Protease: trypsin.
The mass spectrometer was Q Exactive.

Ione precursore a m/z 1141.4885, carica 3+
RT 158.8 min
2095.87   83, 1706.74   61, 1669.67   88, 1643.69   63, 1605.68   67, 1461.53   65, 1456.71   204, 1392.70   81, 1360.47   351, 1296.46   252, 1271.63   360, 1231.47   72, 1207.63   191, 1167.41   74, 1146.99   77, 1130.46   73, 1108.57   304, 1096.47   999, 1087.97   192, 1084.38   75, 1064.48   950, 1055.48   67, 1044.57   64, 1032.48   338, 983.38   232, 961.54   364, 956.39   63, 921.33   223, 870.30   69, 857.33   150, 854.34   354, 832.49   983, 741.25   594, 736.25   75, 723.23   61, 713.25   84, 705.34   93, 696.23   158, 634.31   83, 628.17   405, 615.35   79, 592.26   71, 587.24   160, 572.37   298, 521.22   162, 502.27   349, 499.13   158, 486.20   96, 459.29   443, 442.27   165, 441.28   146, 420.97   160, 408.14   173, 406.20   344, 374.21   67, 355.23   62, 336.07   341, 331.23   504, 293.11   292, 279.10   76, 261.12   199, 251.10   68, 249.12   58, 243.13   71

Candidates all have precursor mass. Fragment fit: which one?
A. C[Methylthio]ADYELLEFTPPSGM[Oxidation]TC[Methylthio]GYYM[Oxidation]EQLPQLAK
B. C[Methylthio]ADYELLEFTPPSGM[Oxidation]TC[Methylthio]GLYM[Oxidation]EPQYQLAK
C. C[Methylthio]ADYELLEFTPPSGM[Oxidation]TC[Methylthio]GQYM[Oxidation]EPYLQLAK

The answer is C[Methylthio]ADYELLEFTPPSGM[Oxidation]TC[Methylthio]GQYM[Oxidation]EPYLQLAK, option C. The counts of b and y ions that match are 13 for A, 13 for B and 18 for C.

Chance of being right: 99%
Interpreted peaks: 331.23 y3 +LAK, 459.29 y4 +Q, 572.37 y5 +L, 832.49 y7 +PY, 961.54 y8 +E, 1108.57 y9 +M[Oxidation], 1271.63 y10 +Y, 1456.71 y12 +GQ, 1706.74 y14 +TC[Methylthio], 1096.47 y19++, 1146.99 y20++ +T, 336.07 b3 +C[Methylthio]AD, 499.13 b4 +Y, 628.17 b5 +E, 741.25 b6 +L, 854.34 b7 +L, 983.38 b8 +E, 1130.46 b9 +F, 441.28 y4-H2O, 442.27 y4-NH3, 1044.57 y9-CH4SO, 1207.63 y10-CH4SO, 1392.70 y12-CH4SO, 1064.48 y19-CH4SO++, 1087.97 y19-NH3++, 243.13 int(EL), 249.12 int(FT), 251.10 int(DY-CO), 261.12 int(PY), 279.10 int(DY), 293.11 int(YE), 355.23 int(LQL), 374.21 int(PYL), 406.20 int(YEL), 408.14 int(DYE), 486.20 int(PPSGM[Oxidation]), 502.27 int(PYLQ), 521.22 int(DYEL), 587.24 int(PPSGM[Oxidation]T), 615.35 int(PYLQL)